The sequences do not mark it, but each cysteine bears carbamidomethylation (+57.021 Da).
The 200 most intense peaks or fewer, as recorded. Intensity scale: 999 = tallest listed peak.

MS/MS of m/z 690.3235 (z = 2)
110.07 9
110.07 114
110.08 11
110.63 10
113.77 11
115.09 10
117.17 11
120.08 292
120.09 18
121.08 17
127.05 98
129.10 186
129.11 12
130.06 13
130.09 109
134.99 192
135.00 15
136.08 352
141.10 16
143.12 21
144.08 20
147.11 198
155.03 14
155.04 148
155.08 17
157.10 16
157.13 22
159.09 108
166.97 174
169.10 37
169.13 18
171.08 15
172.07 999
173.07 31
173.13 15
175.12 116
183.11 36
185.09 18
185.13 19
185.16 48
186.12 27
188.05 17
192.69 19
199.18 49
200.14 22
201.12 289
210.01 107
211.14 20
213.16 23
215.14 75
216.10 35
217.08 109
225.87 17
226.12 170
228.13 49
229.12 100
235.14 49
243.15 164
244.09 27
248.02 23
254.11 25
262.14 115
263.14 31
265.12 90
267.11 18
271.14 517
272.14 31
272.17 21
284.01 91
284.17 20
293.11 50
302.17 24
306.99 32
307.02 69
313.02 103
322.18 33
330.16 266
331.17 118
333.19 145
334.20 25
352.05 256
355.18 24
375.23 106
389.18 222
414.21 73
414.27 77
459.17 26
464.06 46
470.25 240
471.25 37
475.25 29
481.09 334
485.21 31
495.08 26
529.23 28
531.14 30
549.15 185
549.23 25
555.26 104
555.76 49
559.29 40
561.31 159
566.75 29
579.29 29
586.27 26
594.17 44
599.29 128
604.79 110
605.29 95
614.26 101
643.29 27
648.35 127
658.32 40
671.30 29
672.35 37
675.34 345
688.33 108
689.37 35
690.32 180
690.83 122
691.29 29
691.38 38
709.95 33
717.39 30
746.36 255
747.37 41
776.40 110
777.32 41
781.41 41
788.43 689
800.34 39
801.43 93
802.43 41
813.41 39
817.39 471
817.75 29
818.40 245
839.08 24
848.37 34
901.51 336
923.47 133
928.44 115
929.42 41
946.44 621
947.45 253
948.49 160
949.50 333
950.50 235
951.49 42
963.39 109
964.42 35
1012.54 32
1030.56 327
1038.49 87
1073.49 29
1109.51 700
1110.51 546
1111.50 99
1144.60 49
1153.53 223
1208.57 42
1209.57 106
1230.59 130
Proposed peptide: GNVYEAFEHWK 99%
Bond coverage: 9 of 10
Source protein: Protein AAR2 homolog (AAR2, Q9Y312)
Protein positions: 265-275
Species: Homo sapiens
Residues whose order the peaks leave open: G1-N2
Marked peaks: immonium H 110.07, immonium F 120.08, immonium F isotope 121.08, y1-H2O 129.10, y1-NH3 130.09, immonium Y 136.08, a2 144.08, y1 147.11, b2-NH3 155.04, immonium W 159.09, b2 172.07, b2 isotope 173.07, internal-VY-CO 235.14, a3 243.15, b3-NH3 254.11, internal-VY 263.14, internal-YE-CO 265.12, internal-EH 267.11, b3 271.14, b3 isotope 272.14, internal-YE 293.11, y2 333.19, y2 isotope 334.20, y3 470.25, internal-AFEH 485.21, y8++ 555.26, y8++ isotope 555.76, y4 599.29, y9++ 604.79, y9++ isotope 605.29, precursor++ 690.32, precursor++ isotope 690.83, y5 746.36, y6 817.39, y6 isotope 818.40, y7 946.44, y7 isotope 947.45, y8 1109.51, y8 isotope 1110.51, y8 2nd isotope 1111.50, y9 1208.57

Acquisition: The material is from Homo sapiens. The method of fragmentation was HCD.